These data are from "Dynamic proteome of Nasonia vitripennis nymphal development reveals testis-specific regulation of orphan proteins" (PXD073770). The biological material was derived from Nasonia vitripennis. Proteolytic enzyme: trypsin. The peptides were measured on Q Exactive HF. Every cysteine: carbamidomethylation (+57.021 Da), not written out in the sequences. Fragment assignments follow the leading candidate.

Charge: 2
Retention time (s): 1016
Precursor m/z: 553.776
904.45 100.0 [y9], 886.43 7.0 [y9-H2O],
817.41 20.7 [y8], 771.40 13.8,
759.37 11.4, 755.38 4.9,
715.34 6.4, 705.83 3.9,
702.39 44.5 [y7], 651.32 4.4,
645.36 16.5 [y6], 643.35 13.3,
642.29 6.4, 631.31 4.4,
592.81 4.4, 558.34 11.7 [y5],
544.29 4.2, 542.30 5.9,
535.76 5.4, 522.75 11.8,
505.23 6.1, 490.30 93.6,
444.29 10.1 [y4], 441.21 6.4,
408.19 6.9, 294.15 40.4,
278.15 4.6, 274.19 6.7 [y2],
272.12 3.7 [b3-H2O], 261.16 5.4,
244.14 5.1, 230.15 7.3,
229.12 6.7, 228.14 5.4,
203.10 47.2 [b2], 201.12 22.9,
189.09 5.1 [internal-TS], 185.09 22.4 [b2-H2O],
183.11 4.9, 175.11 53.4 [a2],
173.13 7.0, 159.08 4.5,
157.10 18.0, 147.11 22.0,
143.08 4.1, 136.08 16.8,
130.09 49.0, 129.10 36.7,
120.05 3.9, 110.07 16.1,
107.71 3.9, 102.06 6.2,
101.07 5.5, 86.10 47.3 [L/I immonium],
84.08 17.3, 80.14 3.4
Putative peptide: TTSDGSNGIVR (almost certain)
Modifications: none
Monoisotopic mass: 1105.5364 Da
Bonds covered: 7 of 10
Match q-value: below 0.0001
Protein's organism: Nasonia vitripennis
Order not shown by the fragments: G8-I9, V10-R11